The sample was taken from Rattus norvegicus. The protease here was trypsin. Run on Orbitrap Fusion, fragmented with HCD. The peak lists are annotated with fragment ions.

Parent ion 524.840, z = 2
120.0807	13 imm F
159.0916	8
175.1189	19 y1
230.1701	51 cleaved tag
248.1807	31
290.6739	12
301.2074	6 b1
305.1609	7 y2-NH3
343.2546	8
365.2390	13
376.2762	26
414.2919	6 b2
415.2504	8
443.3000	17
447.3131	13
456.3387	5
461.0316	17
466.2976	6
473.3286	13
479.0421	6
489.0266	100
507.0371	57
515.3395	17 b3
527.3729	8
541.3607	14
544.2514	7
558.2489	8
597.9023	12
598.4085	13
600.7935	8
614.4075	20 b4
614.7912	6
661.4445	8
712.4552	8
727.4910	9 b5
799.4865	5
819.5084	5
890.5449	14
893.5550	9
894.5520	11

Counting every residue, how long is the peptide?
Residues: 7.

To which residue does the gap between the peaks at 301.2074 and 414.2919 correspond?
The gap is 113.0845, which matches leucine or isoleucine (L/I), residue mass 113.0841.

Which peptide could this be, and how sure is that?
[TMT6plex]-AITVLFR, 0.99

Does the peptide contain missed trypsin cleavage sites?
No, none.

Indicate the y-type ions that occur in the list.
y1.

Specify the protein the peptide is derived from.
Sodium leak channel NALCN (Nalcn, Q6Q760), residues 1378 to 1384.